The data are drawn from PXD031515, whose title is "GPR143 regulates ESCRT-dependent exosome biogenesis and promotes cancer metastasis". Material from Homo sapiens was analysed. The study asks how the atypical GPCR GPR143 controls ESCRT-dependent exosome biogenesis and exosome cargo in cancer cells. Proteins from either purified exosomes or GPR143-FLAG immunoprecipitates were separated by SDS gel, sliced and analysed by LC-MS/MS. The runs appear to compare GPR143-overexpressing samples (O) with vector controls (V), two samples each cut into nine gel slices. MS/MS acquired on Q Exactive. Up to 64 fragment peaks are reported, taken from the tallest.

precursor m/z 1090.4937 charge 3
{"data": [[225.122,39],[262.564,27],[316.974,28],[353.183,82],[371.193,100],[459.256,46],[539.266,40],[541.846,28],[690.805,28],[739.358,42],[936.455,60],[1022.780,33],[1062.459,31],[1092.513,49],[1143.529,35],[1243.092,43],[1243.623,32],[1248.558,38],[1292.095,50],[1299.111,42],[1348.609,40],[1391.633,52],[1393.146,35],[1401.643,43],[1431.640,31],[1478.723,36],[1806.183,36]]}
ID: none found